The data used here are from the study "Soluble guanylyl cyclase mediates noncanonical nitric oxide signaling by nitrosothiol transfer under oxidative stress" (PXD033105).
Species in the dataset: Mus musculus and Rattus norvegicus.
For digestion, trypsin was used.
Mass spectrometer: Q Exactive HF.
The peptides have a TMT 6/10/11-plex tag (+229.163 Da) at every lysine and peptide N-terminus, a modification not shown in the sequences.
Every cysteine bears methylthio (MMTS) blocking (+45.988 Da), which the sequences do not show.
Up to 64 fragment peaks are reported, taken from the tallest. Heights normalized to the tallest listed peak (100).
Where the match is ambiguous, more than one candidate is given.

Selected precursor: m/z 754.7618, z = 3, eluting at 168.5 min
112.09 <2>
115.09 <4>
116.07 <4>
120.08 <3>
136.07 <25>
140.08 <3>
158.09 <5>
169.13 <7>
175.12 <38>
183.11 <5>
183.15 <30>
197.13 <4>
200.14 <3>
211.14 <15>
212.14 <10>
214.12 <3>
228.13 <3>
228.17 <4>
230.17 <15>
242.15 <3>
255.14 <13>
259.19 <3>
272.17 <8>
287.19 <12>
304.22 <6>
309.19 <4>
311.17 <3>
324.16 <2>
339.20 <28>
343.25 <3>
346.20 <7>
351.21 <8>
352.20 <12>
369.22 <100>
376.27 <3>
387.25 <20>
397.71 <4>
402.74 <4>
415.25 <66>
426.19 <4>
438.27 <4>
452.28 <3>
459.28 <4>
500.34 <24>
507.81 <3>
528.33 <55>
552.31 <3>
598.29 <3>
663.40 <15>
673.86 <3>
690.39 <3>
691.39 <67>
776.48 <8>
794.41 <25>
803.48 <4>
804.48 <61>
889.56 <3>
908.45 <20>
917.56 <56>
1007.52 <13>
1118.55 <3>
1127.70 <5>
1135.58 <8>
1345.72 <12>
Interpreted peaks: y3 at 369.22, b4 at 691.39, b2 at 415.25, b5 at 804.48, b6 at 917.56, b3 at 528.33, y1 at 175.12, LP-CO internal at 183.15, PIQ internal at 339.20, Y immonium at 136.07, y7 at 794.41, a3 at 500.34, y8 at 908.45, a2 at 387.25, whole tag at 230.17, LP internal at 211.14, a4 at 663.40, y9 at 1007.52, y2-NH3 at 255.14, y12 at 1345.72, y3-NH3 at 352.20, b1 at 287.19, y10 at 1135.58, a5 at 776.48, y2 at 272.17, y3-H2O at 351.21, PV-CO internal at 169.13, y1-NH3 at 158.09, b8 at 1127.70, PVND internal at 426.19, y7(2+) at 397.71, PIQV internal at 438.27, PV internal at 197.13, VNP internal at 311.17, a1 at 259.19, a6 at 889.56, VN internal at 214.12, QV-CO internal at 200.14, PIQVN internal at 552.31, QV internal at 228.13, y10-NH3 at 1118.55, y5 at 598.29, QI internal at 242.15, LPIQ internal at 452.28, R-NH3 immonium at 112.09
Potential peptides:
#1 GQIYILPIQVNPVNDPPR - near certain
Modified residues: only the fixed ones
Elemental formula: C101[13C]4H169N26[15N]O28
Calculated monoisotopic mass: 2261.2735 Da
Error: -4.4 ppm
Explained intensity: 91%
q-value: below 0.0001
Measured neutral mass: 2261.264 Da